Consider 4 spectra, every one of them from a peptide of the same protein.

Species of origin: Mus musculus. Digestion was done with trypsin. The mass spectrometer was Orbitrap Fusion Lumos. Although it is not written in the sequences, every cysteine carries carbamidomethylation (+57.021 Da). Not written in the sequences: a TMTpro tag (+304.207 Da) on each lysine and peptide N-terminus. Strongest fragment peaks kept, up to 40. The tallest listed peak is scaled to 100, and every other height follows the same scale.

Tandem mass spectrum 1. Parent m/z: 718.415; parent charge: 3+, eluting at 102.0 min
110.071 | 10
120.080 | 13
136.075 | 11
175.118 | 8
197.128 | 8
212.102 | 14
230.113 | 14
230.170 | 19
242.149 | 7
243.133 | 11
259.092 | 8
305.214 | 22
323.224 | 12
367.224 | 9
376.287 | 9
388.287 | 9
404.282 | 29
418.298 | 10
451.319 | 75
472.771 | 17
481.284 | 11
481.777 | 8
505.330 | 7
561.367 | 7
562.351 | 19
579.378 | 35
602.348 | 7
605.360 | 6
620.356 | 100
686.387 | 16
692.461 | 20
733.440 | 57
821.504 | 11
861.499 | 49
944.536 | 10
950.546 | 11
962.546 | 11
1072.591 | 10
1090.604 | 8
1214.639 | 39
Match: VTDLQTQLEELQK
Estimated confidence: 0.99
Ion assignments: b3 at 620.356, y1 at 451.319, b4 at 733.440, b5 at 861.499, y2 at 579.378, b1 at 404.282, whole tag at 305.214, y3 at 692.461, y2-NH3 at 562.351, int QT at 230.113, int QT-H2O at 212.102, y5 at 950.546, b6 at 962.546, y4 at 821.504, int LE at 243.133, b6-H2O at 944.536, b7-H2O at 1072.591, a1 at 376.287, b7 at 1090.604, int EE at 259.092, b2 at 505.330, int LQ at 242.149, y2-H2O at 561.367, b3-H2O at 602.348

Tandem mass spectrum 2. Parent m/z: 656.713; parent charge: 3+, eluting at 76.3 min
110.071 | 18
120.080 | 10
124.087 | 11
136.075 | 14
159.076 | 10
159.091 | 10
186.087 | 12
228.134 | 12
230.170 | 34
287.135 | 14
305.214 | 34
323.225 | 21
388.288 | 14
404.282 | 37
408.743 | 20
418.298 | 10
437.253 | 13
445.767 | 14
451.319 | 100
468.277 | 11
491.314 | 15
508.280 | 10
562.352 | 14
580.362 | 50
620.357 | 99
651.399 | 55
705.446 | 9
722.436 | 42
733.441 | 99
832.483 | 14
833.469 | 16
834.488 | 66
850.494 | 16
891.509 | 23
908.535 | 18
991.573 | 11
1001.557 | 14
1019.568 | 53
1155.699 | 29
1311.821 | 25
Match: VSELTGQVQAAEK
Estimated confidence: 0.99
Ion assignments: y1 at 451.319, b4 at 733.441, b3 at 620.357, b5 at 834.488, y3 at 651.399, b7 at 1019.568, y2 at 580.362, y4 at 722.436, b1 at 404.282, whole tag at 305.214, b6 at 891.509, y5-NH3 at 833.469, y5 at 850.494, b2 at 491.314, b7-H2O at 1001.557, y2-H2O at 562.352, y5-H2O at 832.483, int TGQ at 287.135, int GQ at 186.087, int QV at 228.134, a7 at 991.573, int TG at 159.076, a4 at 705.446

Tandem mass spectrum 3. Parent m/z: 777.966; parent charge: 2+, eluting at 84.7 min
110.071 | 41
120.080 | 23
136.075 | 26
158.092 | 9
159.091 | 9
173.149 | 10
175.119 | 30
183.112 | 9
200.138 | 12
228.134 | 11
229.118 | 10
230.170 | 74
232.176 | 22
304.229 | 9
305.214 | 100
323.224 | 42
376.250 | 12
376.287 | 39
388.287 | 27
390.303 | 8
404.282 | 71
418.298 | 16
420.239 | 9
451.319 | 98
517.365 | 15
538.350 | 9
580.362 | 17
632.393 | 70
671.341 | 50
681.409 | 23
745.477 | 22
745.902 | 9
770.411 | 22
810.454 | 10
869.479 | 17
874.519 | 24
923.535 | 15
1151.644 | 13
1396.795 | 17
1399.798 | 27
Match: VLDLETEK
Estimated confidence: 0.99
Ion assignments: whole tag at 305.214, y1 at 451.319, b1 at 404.282, b3 at 632.393, a1 at 376.287, b5 at 874.519, y3 at 681.409, b4 at 745.477, y2 at 580.362, y5 at 923.535, b2 at 517.365, y7 at 1151.644, y4 at 810.454

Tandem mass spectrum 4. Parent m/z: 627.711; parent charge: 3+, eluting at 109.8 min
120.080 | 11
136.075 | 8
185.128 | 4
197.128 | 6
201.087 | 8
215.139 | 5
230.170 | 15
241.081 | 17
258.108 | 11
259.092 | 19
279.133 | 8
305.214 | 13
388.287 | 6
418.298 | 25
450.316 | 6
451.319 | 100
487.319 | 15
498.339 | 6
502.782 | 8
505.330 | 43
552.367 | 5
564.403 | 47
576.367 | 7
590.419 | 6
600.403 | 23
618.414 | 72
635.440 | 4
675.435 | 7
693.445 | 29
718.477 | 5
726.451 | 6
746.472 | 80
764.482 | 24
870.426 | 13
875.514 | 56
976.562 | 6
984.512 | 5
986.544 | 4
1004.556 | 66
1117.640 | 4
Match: LSLQEELAELK
Estimated confidence: 0.99
Ion assignments: y1 at 451.319, b4 at 746.472, b3 at 618.414, b6 at 1004.556, b5 at 875.514, y2 at 564.403, b2 at 505.330, y3 at 693.445, b1 at 418.298, y4 at 764.482, b3-H2O at 600.403, int EE at 259.092, int EE-H2O at 241.081, b2-H2O at 487.319, whole tag at 305.214, int QE at 258.108, int AE at 201.087, y3-H2O at 675.435, a6 at 976.562, a3 at 590.419, a4 at 718.477, int LA at 185.128, b6-H2O at 986.544, b7 at 1117.640

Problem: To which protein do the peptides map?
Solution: Golgin subfamily A member 4 (Golga4, Q91VW5).